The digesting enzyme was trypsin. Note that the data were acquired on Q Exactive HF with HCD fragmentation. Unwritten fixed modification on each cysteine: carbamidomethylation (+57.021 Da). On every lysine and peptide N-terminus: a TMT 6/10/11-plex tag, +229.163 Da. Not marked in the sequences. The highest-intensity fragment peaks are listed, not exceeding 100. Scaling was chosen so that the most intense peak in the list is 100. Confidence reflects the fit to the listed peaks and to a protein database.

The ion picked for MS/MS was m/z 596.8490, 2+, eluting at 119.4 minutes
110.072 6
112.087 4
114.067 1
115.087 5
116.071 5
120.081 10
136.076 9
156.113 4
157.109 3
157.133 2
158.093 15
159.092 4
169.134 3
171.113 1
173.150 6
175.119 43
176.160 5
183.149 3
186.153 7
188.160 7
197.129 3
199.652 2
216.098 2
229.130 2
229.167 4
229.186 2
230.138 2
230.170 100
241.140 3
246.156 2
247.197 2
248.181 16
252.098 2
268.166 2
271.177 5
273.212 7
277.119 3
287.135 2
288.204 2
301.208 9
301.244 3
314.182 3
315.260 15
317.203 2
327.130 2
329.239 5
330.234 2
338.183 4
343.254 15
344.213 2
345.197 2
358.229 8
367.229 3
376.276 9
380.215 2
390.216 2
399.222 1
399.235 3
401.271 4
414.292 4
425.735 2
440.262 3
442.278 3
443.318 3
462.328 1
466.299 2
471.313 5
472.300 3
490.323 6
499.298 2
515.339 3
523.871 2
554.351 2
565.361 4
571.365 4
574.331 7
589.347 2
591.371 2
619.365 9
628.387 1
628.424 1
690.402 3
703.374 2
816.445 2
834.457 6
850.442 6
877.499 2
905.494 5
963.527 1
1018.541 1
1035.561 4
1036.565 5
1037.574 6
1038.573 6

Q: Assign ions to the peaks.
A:
y1 175.119
y2 288.204
y6 574.331
y7 703.374
y8 850.442
b1 343.254
b2 490.323
b3 619.365
b4 690.402
b6 834.457
b7 905.494
y1-H2O 157.109
y1-NH3 158.093
y2-NH3 271.177
y4-NH3 399.235
b6-H2O 816.445
a1 315.260
a2 462.328
a3 591.371
a7 877.499
int ASG 216.098
int ASGA 287.135
Imm-R-NH3 112.087
Imm-F 120.081
intact tag 230.170

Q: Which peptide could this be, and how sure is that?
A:
#1 IFEASGALR, probability 99%

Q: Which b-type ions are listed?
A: b1, b2, b3, b4, b6 and b7.

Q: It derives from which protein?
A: Cyclic nucleotide-binding domain-containing protein (EMIHUDRAFT_450168, R1EKF4), residues 45 to 53.

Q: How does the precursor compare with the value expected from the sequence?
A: The calculated value is m/z 596.8480, and the resulting error is +1.7 ppm.

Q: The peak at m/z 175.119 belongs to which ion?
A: m/z 175.119 = y1; the last residue (R), charge 1+.